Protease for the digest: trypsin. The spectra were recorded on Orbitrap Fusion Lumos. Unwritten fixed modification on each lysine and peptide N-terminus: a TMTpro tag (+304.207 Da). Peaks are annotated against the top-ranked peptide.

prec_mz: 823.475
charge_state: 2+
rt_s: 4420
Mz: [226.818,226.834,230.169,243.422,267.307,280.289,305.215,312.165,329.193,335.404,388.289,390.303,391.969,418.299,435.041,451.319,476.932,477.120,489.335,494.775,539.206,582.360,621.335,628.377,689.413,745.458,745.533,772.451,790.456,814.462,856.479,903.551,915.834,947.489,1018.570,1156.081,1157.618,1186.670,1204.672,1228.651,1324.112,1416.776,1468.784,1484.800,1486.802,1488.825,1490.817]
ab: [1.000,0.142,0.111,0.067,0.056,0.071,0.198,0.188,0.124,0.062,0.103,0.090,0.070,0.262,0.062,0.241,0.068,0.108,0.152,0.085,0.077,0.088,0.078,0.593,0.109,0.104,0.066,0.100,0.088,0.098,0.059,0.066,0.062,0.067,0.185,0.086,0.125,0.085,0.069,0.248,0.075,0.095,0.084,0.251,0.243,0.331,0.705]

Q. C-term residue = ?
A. R, arginine.

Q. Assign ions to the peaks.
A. 329.193 is y3 +PGR | 628.377 is y6 +VSL | 856.479 is y8 +ID | 1157.618 is y11 +AET | 1228.651 is y12 +A | 418.299 is b1 +L | 489.335 is b2 +A | 689.413 is b4 +AE | 790.456 is b5 +T | 903.551 is b6 +I | 1018.570 is b7 +D | 1204.672 is b9 +VS | 312.165 is y3-NH3 | 772.451 is b5-H2O | 1186.670 is b9-H2O | 390.303 is a1 | 814.462 is parent-H2O++ | 305.215 is whole tag

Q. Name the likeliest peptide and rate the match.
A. LAAETIDVSLPGR, 99%

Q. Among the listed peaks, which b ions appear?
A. b1, b2, b4, b5, b6, b7 and b9.

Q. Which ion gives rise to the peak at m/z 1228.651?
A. The peak at m/z 1228.651 is assigned to y12, which represents the last 12 residues (AAETIDVSLPGR), charge 1+.

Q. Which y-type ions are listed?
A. y3, y6, y8, y11 and y12.